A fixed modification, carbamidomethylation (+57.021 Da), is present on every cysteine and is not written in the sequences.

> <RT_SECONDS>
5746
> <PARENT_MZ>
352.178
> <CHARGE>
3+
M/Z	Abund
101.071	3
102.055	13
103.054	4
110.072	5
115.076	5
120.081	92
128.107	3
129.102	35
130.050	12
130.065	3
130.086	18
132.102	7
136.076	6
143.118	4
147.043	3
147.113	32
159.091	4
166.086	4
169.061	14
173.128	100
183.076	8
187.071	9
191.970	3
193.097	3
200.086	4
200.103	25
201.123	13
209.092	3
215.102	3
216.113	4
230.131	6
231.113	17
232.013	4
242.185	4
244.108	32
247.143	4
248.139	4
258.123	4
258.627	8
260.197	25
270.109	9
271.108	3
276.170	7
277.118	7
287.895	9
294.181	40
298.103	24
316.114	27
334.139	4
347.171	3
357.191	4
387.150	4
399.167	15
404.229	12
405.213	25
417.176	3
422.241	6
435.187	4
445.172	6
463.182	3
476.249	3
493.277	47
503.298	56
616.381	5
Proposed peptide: EGEFVAQFK
Conf.: very high
Lower-ranked matches: none close
Molecular formula: C49H71N11O15
Calculated mass: 1053.5131 Da
Explained intensity: 53%
Cleavages seen: 7 of 8
Source protein: Proliferation-associated protein 2G4 (PA2G4, Q9UQ80)
Residues whose order the peaks leave open: E1-G2
Explained peaks:
- 147.113: y1
- 294.181: y2
- 422.241: y3
- 493.277: y4
- 247.143: y4^2
- 187.071: b2
- 316.114: b3
- 463.182: b4
- 129.102: y1-18
- 130.086: y1-17
- 276.170: y2-18
- 404.229: y3-18
- 405.213: y3-17
- 476.249: y4-17
- 169.061: b2-18
- 298.103: b3-18
- 445.172: b4-18
- 102.055: a1
- 435.187: a4
- 200.103: internal AQ
- 277.118: internal EF
- 334.139: internal GEF
- 347.171: internal AQF
- 101.071: immonium Q
- 120.081: immonium F

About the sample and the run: The biological source of the sample is Homo sapiens. Digestion protease: trypsin. Note that fragmentation was by HCD.